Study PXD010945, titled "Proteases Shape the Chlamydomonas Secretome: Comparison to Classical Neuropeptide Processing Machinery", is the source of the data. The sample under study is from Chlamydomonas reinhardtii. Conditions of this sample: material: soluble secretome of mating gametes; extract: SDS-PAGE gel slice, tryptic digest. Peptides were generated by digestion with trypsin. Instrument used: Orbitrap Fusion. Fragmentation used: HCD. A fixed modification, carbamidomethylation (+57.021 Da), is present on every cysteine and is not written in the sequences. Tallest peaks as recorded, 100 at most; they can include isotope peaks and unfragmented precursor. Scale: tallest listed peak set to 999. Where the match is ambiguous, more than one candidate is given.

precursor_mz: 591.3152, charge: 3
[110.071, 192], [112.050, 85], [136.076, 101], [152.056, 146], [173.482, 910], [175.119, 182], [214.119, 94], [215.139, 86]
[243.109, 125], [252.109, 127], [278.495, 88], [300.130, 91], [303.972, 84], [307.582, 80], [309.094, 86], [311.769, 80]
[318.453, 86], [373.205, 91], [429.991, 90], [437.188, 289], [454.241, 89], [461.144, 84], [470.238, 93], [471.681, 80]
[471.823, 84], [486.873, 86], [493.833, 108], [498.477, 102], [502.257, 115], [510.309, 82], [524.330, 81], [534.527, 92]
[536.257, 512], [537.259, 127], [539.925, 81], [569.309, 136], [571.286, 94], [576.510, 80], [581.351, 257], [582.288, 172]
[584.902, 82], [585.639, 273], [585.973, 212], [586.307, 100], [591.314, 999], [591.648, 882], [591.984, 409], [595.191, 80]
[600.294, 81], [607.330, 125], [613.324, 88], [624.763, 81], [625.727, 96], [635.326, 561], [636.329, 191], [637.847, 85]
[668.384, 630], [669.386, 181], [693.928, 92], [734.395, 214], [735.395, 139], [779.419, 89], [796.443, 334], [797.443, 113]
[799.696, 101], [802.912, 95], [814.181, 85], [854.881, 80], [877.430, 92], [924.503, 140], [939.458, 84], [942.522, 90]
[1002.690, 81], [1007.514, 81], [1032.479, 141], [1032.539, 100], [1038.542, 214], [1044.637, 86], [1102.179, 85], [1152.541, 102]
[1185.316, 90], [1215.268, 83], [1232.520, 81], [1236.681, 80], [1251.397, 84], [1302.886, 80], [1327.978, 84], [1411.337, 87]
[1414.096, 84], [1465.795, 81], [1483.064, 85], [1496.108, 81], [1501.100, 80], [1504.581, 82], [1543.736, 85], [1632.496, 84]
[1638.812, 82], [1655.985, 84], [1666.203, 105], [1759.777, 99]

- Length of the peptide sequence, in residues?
  The peptide is 16 residues long.

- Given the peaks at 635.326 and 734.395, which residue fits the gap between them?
  Measured gap 99.069 versus residue mass 99.068: a match to valine (V).

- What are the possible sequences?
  {"HNNAVVVNQQSGHLVR": "very high, 99%"}

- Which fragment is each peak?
  175.119 (y1); 524.330 (y4); 581.351 (y5); 668.384 (y6); 796.443 (y7); 924.503 (y8); 1038.542 (y9); 569.309 (y10^2); 1236.681 (y11); 252.109 (b2); 437.188 (b4); 536.257 (b5); 635.326 (b6); 734.395 (b7); 779.419 (y7-17); 454.241 (y8-17^2); 607.330 (a6); 585.639 (prec-17^3); 591.314 (prec^3); 300.130 (internal NNA); 470.238 (internal VNQQ); 110.071 (imm(H)); 537.259 (b5 13C); 585.973 (prec-17^3 13C); 586.307 (prec-17^3 13C2); 591.648 (prec^3 13C); 591.984 (prec^3 13C2); 636.329 (b6 13C); 669.386 (y6 13C); 735.395 (b7 13C); 797.443 (y7 13C)

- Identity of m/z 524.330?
  Identity of m/z 524.330: y4 - the last 4 residues (HLVR), charge 1+.